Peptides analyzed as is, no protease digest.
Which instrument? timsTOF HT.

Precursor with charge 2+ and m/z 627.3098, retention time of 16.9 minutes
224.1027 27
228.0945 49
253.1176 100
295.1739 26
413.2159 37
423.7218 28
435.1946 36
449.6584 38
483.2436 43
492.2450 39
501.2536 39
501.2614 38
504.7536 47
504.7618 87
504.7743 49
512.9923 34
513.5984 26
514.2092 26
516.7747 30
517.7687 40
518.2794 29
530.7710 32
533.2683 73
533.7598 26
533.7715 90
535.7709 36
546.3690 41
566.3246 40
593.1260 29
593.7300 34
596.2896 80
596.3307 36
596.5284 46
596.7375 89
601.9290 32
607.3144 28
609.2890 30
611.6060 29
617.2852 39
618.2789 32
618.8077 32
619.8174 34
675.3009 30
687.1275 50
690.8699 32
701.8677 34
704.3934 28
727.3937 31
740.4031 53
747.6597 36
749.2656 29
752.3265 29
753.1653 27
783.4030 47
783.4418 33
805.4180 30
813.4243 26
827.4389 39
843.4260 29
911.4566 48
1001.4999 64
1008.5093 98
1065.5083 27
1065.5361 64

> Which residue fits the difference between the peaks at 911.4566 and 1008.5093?
The match is proline (P): gap 97.0527, residue mass 97.0528.

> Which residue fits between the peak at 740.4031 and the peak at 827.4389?
With a residue mass of 87.0320, serine (S) matches the gap of 87.0358.

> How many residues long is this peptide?
A total of 13 residues.

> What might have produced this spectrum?
TSGPGARISSSSF, 0.99

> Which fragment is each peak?
253.1176 [y2]; 514.2092 [y5]; 783.4030 [y7]; 911.4566 [y9]; 1008.5093 [y10]; 504.7618 [y10 2+]; 1065.5361 [y11]; 533.2683 [y11 2+]; 740.4031 [b8]; 827.4389 [b9]; 1001.4999 [b11]; 501.2536 [b11 2+]; 609.2890 [y6-H2O]; 228.0945 [b3-H2O]; 492.2450 [b11-H2O 2+]; 533.7715 [y11 2+ iso1]